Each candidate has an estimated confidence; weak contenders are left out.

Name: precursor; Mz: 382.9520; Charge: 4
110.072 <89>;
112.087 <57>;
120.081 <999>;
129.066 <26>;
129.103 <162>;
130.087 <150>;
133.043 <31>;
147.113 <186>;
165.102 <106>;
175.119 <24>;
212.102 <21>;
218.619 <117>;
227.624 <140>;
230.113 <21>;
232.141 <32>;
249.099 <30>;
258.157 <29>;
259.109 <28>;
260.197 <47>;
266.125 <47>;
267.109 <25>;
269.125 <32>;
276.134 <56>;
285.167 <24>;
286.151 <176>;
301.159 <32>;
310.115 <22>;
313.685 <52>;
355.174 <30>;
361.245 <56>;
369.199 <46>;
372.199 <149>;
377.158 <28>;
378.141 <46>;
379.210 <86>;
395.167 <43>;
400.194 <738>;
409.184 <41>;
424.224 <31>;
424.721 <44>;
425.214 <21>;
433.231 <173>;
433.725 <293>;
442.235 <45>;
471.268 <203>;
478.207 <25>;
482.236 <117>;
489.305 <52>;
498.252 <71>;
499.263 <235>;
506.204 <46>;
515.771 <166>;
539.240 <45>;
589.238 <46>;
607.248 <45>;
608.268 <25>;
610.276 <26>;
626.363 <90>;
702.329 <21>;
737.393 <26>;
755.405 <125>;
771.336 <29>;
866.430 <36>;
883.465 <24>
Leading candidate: RENVFQEHQTLK, 99%
Formula: C66H105N21O21
Cleavages seen: 10 of 11
Protein match: Src substrate cortactin (CTTN, Q14247)
Protein positions: 59-70
Protein's organism: Homo sapiens
Precursor neutral mass: 1527.779 Da
Residues whose order the peaks leave open: R1-E2
Peak assignments:
110.072  immonium H
112.087  immonium R-NH3
120.081  immonium F
129.103  y1-H2O+
130.087  y1-NH3+
147.113  y1+
212.102  int(QT-H2O)
230.113  int(QT)
249.099  int(EH-H2O)
258.157  a2+
260.197  y2+
266.125  int(HQ)
267.109  int(EH)
269.125  b2-NH3+
276.134  int(FQ)
286.151  b2+
313.685  y5++
361.245  y3+
369.199  y6-H2O++
372.199  a3+
377.158  int(QEH-H2O)
395.167  int(QEH)
400.194  b3+
433.231  y7-H2O++
433.725  y7-NH3++
442.235  y7++
471.268  a4+
482.236  b4-NH3+
489.305  y4+
499.263  b4+
515.771  y8++
626.363  y5+
737.393  y6-H2O+
755.405  y6+
866.430  y7-NH3+
883.465  y7+

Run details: This one is from Homo sapiens. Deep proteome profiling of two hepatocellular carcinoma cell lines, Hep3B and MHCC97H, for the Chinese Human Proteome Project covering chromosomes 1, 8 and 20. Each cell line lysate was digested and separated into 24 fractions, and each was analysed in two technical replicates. Experimental condition: run type: fraction series; strain: Hep3B; material: cells; health: hepatocellular carcinoma; method: Q Exactive, data-dependent LC-MS/MS; fraction: fraction 23. Precursor fragmentation: HCD.